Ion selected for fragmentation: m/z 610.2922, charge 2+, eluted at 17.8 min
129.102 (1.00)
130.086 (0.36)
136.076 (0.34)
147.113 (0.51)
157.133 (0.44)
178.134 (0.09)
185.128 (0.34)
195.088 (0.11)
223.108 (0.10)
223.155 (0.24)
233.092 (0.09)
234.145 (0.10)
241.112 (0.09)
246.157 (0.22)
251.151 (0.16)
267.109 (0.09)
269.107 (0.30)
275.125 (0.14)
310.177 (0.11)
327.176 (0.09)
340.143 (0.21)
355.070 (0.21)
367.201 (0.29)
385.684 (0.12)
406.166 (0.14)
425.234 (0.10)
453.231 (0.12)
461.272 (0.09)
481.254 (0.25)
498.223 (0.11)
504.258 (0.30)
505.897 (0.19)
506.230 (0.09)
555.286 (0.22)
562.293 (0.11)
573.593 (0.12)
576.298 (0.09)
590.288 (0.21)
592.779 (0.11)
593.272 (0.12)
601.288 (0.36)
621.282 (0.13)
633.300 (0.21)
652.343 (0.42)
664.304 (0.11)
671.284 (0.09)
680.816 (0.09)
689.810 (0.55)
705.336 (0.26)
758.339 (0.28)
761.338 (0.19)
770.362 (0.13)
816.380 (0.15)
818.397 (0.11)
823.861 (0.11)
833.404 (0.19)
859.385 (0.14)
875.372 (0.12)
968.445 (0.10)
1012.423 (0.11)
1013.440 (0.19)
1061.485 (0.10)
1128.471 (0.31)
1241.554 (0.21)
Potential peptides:
- EEKQEDLNSK, probability 99%
Mods: none
Calculated monoisotopic mass: 1218.5728 Da
Intensity explained: 27%
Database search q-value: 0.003
Protein's organism: Dicentrarchus labrax
Ions assigned:
  147.11 y1
  234.15 y2
  461.27 y4
  576.30 y5
  705.34 y6
  833.40 y7
  481.25 y8^2
  129.10 y1-H2O
  130.09 y1-NH3
  816.38 y7-NH3
  498.22 b4-NH3
  601.29 precursor-H2O^2

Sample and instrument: The sample is from Dicentrarchus labrax. Sample conditions: material: blood serum. Protease: trypsin. Acquired on Orbitrap Exploris 480.